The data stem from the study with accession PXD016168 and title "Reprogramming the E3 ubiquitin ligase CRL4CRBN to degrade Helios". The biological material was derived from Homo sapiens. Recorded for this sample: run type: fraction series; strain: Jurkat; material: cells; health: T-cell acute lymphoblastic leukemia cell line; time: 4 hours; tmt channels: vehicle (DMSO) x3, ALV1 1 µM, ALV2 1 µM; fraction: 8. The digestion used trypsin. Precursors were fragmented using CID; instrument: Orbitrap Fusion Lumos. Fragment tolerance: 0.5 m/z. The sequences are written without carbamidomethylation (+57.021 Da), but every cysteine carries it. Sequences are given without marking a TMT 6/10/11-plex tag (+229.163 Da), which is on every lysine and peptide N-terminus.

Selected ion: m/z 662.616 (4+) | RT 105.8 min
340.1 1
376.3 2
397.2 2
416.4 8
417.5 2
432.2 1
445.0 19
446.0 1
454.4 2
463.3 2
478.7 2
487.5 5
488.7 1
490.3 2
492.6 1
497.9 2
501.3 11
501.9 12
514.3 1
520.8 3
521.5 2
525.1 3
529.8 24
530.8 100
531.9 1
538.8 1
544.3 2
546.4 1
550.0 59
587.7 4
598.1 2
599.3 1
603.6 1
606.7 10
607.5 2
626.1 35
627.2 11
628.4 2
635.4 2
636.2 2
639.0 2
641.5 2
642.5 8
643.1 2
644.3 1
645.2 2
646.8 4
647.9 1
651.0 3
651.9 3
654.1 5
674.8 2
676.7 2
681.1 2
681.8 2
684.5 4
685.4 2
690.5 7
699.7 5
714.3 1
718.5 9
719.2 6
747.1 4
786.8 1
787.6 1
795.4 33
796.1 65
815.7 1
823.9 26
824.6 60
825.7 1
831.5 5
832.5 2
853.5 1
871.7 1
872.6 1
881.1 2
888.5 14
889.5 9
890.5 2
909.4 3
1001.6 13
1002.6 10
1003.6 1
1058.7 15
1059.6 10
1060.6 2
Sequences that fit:
#1 GLGGIGM[+15.9949]GLGPGGQPIDANHLNK (99%)
Modifications: oxidation on M7 | Formula: C109[13C]8H193N31[15N]2O34S | Explained intensity: 59% | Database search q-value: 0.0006 | Protein: Heterogeneous nuclear ribonucleoprotein M (HNRNPM, P52272) | Protein positions: 300-322 | Protein's organism: Homo sapiens | Stretches of unproven order: G1-G6, G13-Q14, P15-D17, A18-K23
Identified fragments:
y(13)^3+	530.8
y(14)^3+	550.0
y(9)^2+	626.1
y(13)^2+	795.4
y(14)^2+	823.9
b(10)^2+	529.8
b(8)^2+	445.0
b(10)	1058.7
b(8)	888.5
b(9)	1001.6
b(10) iso1	1059.6
b(9) iso1	1002.6
y(16)^3+ or b(12)^2+	606.7
b(8) iso1	889.5
y(11)^2+	718.5
b(14)^2+	699.7
b(7)	831.5
b(6)	684.5
y(12)^2+	747.1
y(16)^2+	909.4
b(7) iso1	832.5
y(6)^2+	463.3
b(6) iso1	685.4